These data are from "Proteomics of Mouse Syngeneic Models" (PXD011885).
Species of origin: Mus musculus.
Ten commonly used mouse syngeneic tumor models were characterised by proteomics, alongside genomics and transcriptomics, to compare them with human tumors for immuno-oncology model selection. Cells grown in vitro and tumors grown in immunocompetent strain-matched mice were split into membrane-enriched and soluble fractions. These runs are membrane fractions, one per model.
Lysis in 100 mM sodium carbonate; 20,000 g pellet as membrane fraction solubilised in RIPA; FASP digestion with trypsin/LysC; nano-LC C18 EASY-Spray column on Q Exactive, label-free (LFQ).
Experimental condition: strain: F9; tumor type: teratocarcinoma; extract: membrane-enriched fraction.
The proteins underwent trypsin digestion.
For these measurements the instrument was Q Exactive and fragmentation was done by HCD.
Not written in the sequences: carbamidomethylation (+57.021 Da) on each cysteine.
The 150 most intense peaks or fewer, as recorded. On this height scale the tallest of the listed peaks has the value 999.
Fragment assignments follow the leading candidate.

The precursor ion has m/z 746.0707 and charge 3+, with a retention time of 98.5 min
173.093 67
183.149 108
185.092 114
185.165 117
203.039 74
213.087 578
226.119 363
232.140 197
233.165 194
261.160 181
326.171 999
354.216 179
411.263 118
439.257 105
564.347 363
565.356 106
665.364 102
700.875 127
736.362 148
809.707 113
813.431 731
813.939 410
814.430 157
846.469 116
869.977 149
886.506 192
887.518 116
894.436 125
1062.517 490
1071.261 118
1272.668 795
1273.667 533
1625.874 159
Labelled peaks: {"173.093": "b2", "185.092": "internal PD-CO", "213.087": "internal PD", "226.119": "internal PQ", "232.140": "y2", "233.165": "internal FI-CO", "261.160": "internal FI", "326.171": "internal PDL", "354.216": "internal PQK", "439.257": "internal PDLL", "564.347": "internal PQKPL", "700.875": "y13^2", "736.362": "y6", "813.431": "y15^2", "813.939": "y15^2+i", "869.977": "y16^2", "894.436": "y8", "1062.517": "y10", "1272.668": "y12", "1273.667": "y12+i", "1625.874": "y15"}
Call: TAPDLLPQKPLPASAFIEDGR
Match probability: 0.90
Not ruled out: none close
Elemental formula: C101H162N26O31; Calculated monoisotopic mass: 2235.1899 Da; Protein match: Receptor-type tyrosine-protein phosphatase F (Ptprf, A2A8L5); Position in protein: 1086-1106; Residues whose order the peaks leave open: T1-A2, P3-L5, P7-Q8, P10-L11, P12-A13, S14-A15, F16-D19, G20-R21